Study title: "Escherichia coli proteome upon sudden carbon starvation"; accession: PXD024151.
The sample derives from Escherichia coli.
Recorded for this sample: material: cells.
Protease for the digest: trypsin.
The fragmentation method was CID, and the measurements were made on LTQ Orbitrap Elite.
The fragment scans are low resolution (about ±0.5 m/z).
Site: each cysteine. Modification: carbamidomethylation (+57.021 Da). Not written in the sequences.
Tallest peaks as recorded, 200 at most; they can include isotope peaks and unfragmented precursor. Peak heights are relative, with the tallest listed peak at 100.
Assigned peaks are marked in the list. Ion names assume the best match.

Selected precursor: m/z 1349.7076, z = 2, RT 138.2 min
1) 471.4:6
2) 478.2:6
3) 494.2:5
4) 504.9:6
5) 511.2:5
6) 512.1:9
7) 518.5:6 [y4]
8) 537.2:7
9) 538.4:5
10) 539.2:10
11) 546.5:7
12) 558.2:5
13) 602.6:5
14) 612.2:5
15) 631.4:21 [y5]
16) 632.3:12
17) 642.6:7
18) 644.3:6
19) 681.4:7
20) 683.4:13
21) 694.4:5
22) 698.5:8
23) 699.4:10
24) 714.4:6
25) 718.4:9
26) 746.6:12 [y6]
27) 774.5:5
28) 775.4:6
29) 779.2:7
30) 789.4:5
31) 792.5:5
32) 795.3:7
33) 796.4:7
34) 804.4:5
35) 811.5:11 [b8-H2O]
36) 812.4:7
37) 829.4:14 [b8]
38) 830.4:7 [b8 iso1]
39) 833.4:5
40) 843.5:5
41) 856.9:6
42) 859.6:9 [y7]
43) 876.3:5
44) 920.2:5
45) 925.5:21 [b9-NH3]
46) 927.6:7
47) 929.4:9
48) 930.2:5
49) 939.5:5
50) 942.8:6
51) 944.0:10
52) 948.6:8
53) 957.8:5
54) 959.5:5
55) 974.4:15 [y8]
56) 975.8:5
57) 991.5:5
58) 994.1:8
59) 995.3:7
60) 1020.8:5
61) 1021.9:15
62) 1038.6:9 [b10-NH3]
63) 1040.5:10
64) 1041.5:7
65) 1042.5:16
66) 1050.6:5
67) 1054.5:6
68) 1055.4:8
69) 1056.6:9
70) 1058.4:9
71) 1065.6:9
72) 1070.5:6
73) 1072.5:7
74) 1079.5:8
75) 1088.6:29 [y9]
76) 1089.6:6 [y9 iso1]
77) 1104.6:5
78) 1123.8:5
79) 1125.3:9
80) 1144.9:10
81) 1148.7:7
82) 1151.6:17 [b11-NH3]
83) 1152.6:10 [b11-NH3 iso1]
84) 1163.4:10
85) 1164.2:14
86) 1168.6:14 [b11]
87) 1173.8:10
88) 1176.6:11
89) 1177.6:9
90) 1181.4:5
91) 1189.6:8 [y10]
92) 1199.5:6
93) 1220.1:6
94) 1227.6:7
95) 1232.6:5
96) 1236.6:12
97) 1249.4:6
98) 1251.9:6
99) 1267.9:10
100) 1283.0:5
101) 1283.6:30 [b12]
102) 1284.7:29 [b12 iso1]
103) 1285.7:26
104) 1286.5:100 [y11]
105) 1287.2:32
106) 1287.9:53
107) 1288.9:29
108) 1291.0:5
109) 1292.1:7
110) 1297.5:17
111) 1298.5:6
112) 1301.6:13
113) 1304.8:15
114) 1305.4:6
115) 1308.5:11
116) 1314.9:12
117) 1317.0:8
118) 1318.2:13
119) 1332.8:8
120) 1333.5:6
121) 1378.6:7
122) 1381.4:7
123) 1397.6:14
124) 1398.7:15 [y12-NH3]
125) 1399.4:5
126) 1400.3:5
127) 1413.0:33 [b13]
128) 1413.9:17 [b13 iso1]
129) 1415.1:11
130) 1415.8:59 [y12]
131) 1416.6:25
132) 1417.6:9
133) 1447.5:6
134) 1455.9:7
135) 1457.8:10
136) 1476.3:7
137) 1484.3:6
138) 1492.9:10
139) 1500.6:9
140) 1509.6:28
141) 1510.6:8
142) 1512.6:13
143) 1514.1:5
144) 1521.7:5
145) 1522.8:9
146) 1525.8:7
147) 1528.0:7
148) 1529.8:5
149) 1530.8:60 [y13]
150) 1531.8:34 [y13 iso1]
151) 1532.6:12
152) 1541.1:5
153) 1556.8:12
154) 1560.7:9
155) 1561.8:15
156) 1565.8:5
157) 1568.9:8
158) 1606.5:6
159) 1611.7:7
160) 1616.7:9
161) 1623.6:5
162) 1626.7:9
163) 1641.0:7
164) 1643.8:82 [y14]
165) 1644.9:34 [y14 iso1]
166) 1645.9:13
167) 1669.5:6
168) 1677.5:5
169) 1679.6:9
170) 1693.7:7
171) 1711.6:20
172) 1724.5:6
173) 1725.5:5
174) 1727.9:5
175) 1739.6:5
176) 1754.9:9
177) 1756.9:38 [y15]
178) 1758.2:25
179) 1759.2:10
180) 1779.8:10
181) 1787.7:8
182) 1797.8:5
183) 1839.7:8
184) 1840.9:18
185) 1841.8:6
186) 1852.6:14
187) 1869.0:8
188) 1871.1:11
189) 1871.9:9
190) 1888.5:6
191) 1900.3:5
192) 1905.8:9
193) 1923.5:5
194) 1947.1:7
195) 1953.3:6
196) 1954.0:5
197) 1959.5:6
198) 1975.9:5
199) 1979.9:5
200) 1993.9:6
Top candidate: LLQVGGNM[Oxidation]LLLDEPTNDLDIETLR (very high)
Mods: oxidation on M8 | Molecular formula: C116H196N30O41S | Precursor error: +4.1 ppm | From protein: Energy-dependent translational throttle protein EttA (ettA, P0A9W4) | Residues: 458-481 | Species: Escherichia coli | Measured neutral mass: 2697.401 Da